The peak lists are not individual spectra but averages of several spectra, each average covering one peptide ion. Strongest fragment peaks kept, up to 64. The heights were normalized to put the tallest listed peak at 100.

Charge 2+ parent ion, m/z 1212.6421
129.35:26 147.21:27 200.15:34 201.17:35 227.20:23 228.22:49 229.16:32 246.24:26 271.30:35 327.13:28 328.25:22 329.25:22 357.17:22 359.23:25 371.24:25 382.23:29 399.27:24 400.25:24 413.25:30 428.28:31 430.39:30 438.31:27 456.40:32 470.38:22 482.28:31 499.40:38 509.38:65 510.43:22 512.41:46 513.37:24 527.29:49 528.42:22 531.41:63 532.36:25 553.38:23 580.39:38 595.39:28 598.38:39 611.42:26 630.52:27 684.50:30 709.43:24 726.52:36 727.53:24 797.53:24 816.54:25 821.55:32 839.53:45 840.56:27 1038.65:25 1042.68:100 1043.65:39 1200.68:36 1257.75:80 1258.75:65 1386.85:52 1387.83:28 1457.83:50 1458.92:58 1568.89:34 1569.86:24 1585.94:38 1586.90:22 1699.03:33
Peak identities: 147.21 -> y1 | 201.17 -> a2 | 228.22 -> y2-18 | 246.24 -> y2 | 359.23 -> y3 | 428.28 -> a4 | 430.39 -> y4 | 438.31 -> b4-18 | 456.40 -> b4 | 499.40 -> a5 | 509.38 -> b5-18 | 527.29 -> b5 | 528.42 -> b5 M+1 | 531.41 -> y5 | 532.36 -> y5 M+1 | 580.39 -> b6-18 | 598.38 -> b6 | 630.52 -> y6 | 709.43 -> b7-17 | 726.52 -> b7 | 816.54 -> y7 | 821.55 -> b8-18 | 839.53 -> b8 | 840.56 -> b8 M+1 | 1038.65 -> b10 | 1042.68 -> y9 | 1043.65 -> y9 M+1 | 1200.68 -> y11 | 1257.75 -> y12 | 1258.75 -> y12 M+1 | 1386.85 -> y13 | 1387.83 -> y13 M+1 | 1457.83 -> y14 | 1585.94 -> y15 | 1586.90 -> y15 M+1 | 1699.03 -> y16
Best hit: EVVQAAQLQAEGGTPEWVTAIVK (high)
Formula: C108H174N28O35
Cleavages seen: 17 of 22

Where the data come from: The analysed material came from Zea mays. How were the ions fragmented? By HCD. Fragment tolerance: 0.5 m/z.